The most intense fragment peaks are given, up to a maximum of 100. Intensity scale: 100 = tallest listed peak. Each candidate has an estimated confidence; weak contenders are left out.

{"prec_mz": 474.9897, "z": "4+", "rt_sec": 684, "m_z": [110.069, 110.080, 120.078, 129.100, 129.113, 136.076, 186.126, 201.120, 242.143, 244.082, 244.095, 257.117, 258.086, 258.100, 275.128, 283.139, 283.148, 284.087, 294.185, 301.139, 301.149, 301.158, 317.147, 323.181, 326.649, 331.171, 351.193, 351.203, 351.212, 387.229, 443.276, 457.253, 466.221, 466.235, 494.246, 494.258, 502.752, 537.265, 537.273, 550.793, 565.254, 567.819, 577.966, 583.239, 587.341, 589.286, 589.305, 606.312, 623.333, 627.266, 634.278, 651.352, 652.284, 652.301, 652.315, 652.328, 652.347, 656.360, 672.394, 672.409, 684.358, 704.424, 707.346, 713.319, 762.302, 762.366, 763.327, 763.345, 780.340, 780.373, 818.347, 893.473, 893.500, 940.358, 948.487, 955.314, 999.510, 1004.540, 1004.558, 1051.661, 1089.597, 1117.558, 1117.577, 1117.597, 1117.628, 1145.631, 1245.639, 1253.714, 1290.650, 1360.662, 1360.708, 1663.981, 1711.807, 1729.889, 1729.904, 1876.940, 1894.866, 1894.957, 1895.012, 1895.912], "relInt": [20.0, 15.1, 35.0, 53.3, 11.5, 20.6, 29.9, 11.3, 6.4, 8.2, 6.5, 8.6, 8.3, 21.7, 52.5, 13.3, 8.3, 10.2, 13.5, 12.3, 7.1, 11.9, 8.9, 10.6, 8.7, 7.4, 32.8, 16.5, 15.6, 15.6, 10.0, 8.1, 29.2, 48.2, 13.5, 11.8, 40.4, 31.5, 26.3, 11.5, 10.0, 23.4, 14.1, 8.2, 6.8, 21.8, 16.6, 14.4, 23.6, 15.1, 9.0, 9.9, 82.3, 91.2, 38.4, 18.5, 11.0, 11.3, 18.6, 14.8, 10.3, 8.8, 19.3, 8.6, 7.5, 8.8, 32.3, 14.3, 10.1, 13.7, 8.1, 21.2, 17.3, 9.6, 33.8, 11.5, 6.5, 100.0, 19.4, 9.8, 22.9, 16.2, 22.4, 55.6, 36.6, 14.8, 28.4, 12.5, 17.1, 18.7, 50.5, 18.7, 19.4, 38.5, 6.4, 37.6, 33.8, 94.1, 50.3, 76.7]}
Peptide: HHGKIVTCQLQDADGKF
Confidence in the match: very strong
Modifications: none
Calculated mass: 1895.9312 Da
Precursor mass error: -0.8 ppm
Matched intensity: 35%
Bonds covered: 11 of 16
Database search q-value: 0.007
Interpreted peaks: 294.185 -> y2; 351.203 -> y3; 466.235 -> y4; 537.265 -> y5; 652.301 -> y6; 326.649 -> y6(2+); 780.340 -> y7; 275.128 -> b2; 672.394 -> b6; 387.229 -> b7(2+); 1004.540 -> b9; 502.752 -> b9(2+); 1117.597 -> b10; 1245.639 -> b11; 623.333 -> b11(2+); 1360.662 -> b12; 577.966 -> b16(3+); 634.278 -> y6-H2O; 762.366 -> y7-H2O; 763.327 -> y7-NH3; 257.117 -> b2-H2O; 494.246 -> b9-NH3(2+); 550.793 -> b10-NH3(2+); 707.346 -> b13-H2O(2+); 1089.597 -> a10; 244.095 -> internal-ADG; 301.149 -> internal-DGK; 323.181 -> internal-HGK; 110.069 -> imm. H; 120.078 -> imm. F

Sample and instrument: The specimen is from Homo sapiens. Conditions of this sample: run type: fraction series; strain: IHW09013; material: HLA-homozygous B lymphoblastoid cells; medium: RPMI with 15% fetal bovine serum and sodium pyruvate; extract: HLA-DQ-bound peptides (SPVL3 antibody affinity eluate); fraction: RP-HPLC fraction 19. Protease digestion: not performed. Measured on TripleTOF 5600.